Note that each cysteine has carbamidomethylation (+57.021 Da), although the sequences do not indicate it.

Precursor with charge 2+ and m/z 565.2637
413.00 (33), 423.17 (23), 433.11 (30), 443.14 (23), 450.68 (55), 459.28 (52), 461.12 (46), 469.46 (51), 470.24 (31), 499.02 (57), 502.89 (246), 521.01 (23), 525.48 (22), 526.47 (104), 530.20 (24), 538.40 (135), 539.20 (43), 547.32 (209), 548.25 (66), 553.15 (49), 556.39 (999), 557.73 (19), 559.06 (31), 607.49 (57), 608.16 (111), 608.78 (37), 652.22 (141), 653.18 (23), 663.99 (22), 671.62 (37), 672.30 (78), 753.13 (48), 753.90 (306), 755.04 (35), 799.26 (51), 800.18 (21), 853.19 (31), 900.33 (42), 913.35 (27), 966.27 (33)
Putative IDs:
#1 QTTFNDM(+31.99)IK - 90%
PTMs: dioxidation on M7
Chemical formula: C47H76N12O18S
Mass error: +0.6 ppm
Share of listed intensity explained: 46%
Bond coverage: 5 of 8
Precursor neutral mass: 1128.513 Da
Fragment assignments:
423.17,y3
538.40,y4
652.22,y5
799.26,y6
900.33,y7
461.12,b4-NH3
853.19,b7-NH3
966.27,b8-NH3
556.39,prec-H2O++
539.20,y4 isotope
653.18,y5 isotope
800.18,y6 isotope

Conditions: Sample from Escherichia coli. The peptides come from proteins digested with trypsin. Fragmentation mode: CID. Expect fragment mass errors of up to 0.5 m/z.